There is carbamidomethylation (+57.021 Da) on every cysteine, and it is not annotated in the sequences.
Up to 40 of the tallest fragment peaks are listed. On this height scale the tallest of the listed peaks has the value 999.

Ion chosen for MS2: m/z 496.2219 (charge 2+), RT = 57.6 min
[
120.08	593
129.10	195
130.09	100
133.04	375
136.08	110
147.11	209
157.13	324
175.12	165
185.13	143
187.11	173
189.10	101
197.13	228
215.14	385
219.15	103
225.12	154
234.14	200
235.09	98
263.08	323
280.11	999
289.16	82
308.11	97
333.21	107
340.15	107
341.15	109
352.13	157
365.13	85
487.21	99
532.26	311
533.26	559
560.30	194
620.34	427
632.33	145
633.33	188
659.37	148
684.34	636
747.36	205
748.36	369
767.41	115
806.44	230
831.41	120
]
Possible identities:
1) CFGFM(+15.99)VSK - 99%
Mods: oxidation on M5
Elemental formula: C44H66N10O12S2
Calculated mass: 990.4303 Da
Share of listed intensity explained: 48%
Bonds covered: 6 of 7
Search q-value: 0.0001
Order not shown by the fragments: F4-M5
Annotated peaks:
120.08 Imm-F
129.10 y1-H2O
130.09 y1-NH3
133.04 a1
147.11 y1
234.14 y2
280.11 a2
308.11 b2
333.21 y3
352.13 internal GFM(+15.99)
365.13 b3
487.21 prec-H2O++
620.34 y6-CH4SO
684.34 y6
767.41 y7-CH4SO
831.41 y7

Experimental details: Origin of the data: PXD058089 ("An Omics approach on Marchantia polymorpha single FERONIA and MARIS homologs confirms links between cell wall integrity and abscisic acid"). Sample: Marchantia polymorpha. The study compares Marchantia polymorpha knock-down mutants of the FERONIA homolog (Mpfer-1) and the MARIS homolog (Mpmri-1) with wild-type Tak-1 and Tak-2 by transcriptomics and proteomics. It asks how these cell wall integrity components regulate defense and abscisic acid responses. Recorded for this sample: run type: fraction series; material: thallus with rhizoids; pooled conditions: Tak-1, Tak-2, Mpfer-1, Mpmri-1; extract: strong cation exchange fractionation; fraction: SCX fraction 7. Proteins were proteolysed with trypsin. Data were collected with HCD fragmentation on Q Exactive Plus.